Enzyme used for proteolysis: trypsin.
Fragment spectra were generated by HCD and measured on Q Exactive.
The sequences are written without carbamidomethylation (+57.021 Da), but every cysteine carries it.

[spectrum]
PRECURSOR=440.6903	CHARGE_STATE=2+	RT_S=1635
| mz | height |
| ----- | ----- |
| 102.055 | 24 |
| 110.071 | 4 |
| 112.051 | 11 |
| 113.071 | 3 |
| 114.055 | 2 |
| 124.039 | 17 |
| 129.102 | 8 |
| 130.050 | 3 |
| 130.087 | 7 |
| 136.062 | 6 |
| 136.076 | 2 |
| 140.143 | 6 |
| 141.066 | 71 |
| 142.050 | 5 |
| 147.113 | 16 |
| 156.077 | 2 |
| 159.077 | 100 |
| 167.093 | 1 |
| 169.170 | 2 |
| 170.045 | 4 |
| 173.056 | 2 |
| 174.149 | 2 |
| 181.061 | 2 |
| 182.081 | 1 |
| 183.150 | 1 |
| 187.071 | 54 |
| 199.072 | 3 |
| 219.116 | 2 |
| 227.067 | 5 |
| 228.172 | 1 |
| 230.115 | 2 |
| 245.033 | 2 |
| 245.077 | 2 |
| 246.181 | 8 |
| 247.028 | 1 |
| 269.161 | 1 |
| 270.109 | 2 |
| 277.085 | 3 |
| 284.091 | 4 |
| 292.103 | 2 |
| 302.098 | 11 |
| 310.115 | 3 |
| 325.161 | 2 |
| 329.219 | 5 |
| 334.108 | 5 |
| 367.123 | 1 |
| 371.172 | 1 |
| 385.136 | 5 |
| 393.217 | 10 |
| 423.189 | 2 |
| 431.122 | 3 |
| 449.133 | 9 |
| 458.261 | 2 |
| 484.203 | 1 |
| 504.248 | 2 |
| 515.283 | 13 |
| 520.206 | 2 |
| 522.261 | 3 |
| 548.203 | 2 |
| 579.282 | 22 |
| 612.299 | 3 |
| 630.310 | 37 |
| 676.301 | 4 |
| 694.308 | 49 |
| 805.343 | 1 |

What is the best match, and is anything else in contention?
1. GEDGEM[Oxidation]VK (0.99)

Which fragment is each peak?
147.113 (y1); 246.181 (y2); 393.217 (y3); 522.261 (y4); 579.282 (y5); 694.308 (y6); 187.071 (b2); 302.098 (b3); 129.102 (y1-H2O); 130.087 (y1-NH3); 228.172 (y2-H2O); 329.219 (y3-CH4SO); 458.261 (y4-CH4SO); 504.248 (y4-H2O); 515.283 (y5-CH4SO); 630.310 (y6-CH4SO); 676.301 (y6-H2O); 805.343 (y7-H2O); 284.091 (b3-H2O); 159.077 (a2); 173.056 (internal-DG); 227.067 (internal-ED-H2O); 245.077 (internal-ED); 277.085 (internal-EM[Oxidation]); 334.108 (internal-GEM[Oxidation]); 449.133 (internal-DGEM[Oxidation]); 102.055 (E immonium)

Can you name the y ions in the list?
y1, y2, y3, y4, y5 and y6.

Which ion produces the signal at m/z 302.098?
The peak at m/z 302.098 is b3: the first 3 residues (GED), charge 1+.